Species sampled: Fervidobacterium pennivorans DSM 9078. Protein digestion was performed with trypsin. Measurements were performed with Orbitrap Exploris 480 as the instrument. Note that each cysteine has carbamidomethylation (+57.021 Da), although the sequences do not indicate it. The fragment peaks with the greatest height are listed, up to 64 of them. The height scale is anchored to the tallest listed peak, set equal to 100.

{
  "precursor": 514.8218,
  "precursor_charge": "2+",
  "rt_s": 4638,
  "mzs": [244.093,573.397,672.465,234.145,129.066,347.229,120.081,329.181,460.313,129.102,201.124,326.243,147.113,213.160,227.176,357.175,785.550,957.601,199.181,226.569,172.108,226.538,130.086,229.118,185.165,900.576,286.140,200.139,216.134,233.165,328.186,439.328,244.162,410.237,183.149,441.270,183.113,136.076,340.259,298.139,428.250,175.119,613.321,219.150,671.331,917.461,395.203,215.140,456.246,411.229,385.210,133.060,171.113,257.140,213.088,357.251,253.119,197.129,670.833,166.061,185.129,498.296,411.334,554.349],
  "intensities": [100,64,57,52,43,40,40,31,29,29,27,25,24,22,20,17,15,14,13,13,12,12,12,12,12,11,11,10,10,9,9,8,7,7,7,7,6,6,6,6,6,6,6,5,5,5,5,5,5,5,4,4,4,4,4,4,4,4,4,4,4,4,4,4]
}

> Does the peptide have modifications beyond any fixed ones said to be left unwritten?
No, none.

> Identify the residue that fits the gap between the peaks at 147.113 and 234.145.
The gap comes to 87.032. The residue that fits is serine (S), residue mass 87.032.

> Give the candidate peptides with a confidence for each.
AGDLVLLLSK
Match confidence: 0.99
Other possibilities: n/a

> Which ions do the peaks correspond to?
147.113 y1, 234.145 y2, 347.229 y3, 460.313 y4, 573.397 y5, 672.465 y6, 785.550 y7, 900.576 y8, 957.601 y9, 129.066 b2, 244.093 b3, 357.175 b4, 456.246 b5, 129.102 y1-H2O, 130.086 y1-NH3, 216.134 y2-H2O, 329.181 a4, 428.250 a5, 183.113 int. LS-H2O, 185.165 int. LV-CO, 199.181 int. LL-CO, 201.124 int. LS, 213.160 int. LV, 227.176 int. LL, 229.118 int. DL, 286.140 int. GDL, 326.243 int. LVL, 328.186 int. DLV, 340.259 int. LLL, 385.210 int. GDLV, 439.328 int. LVLL, 441.270 int. DLVL

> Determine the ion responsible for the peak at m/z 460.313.
m/z 460.313, ion y4, the last 4 residues (LLSK), charge 1+.

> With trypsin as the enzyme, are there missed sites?
No missed cleavages.